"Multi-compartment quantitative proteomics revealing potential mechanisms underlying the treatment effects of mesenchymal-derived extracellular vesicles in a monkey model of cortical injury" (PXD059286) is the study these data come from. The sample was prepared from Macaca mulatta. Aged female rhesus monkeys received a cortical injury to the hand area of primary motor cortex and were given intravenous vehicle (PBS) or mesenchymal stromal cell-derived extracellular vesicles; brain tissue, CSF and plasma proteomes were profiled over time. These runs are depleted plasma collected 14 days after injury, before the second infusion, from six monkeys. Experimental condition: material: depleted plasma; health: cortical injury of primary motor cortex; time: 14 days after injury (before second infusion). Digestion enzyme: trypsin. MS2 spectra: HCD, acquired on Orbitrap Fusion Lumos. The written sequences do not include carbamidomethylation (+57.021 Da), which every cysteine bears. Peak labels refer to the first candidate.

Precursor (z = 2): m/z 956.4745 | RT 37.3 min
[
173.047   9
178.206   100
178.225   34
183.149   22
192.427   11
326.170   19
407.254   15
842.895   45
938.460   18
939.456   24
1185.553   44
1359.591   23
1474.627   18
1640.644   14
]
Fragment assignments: y10 (1185.553) | y12 (1359.591) | y13 (1474.627) | y15^2+ (842.895) | int(PLD) (326.170)
Best hit: KVPLDSSPATCHNNLMK
Conf.: very likely
Also possible: none close
Bonds covered: 4 of 16 | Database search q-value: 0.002 | Organism: Macaca mulatta | Neutral mass: 1910.934 Da | Order taken from the database: K1-V2, P3-L4, P8-K17